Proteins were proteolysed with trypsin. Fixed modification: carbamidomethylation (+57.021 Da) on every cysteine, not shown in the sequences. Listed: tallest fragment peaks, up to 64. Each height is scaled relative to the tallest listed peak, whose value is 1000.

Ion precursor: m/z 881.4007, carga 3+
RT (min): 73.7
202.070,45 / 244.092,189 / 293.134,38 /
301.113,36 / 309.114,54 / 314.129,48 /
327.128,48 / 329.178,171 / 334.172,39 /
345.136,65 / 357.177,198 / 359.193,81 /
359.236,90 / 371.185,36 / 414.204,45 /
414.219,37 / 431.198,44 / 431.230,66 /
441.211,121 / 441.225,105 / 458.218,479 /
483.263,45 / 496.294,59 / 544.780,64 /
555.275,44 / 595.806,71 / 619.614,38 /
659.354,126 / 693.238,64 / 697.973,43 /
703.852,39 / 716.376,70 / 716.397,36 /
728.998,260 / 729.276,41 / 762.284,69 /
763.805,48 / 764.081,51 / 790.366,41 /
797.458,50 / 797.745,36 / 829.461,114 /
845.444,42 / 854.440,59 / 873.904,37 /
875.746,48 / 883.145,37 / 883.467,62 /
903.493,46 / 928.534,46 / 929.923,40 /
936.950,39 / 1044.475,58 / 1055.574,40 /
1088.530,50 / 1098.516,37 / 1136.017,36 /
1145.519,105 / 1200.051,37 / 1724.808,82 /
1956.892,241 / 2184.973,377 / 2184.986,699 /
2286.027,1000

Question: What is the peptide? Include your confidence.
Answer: DAGITPMTMDDAYATCVIGYHLAR
Match probability: 99%

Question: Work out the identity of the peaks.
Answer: b_3 244.092 | a_4 329.178 | internal-IGY 334.172 | b_4 357.177 | y_3 359.236 | b_5 458.218 | y_4 496.294 | y_9 2+ 544.780 | b_6 555.275 | y_5 659.354 | y_12-NH3 2+ 703.852 | y_6 716.376 | y_7 829.461 | prec-NH3 3+ 875.746 | y_8 928.534 | y_18 2+ 1044.475 | y_21 2+ 1200.051 | y_15 1724.808 | y_17 1956.892 | y_19 2184.986 | y_20 2286.027